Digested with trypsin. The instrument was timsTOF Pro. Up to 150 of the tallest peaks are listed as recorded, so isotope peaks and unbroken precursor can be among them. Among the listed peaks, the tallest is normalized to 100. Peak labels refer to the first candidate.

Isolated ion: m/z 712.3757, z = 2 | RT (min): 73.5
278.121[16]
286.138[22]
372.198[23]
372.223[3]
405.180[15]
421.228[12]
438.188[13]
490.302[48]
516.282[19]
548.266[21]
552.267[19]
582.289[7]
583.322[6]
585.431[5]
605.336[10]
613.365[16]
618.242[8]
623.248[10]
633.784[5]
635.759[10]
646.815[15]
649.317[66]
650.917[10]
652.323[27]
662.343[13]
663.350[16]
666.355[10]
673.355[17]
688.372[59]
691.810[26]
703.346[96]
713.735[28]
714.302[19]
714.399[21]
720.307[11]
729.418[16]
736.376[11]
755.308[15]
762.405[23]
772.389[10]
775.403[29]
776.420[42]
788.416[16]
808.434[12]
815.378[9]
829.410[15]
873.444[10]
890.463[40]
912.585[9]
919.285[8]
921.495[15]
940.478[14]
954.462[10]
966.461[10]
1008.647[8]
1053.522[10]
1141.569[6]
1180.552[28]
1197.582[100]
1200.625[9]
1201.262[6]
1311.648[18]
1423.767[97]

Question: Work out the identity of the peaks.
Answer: b5-H2O 516.28, y4 552.27, y5 649.32, b6 662.34, y6 762.41, y7-NH3 873.44, y7 890.46, y8 1053.52, y10-NH3 1180.55, y10 1197.58

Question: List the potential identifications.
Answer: LIGSYQLPFEEK
Chance of being right: 99%

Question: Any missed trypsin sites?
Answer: None were missed.

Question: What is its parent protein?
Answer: TonB-dependent receptor (BKM63_05710, A0A1J7CLE5), residues 351 to 362; the same sequence is also encoded elsewhere (other genes: 1).

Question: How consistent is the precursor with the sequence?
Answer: The calculated m/z comes out at 712.3770, for an error of -1.8 ppm.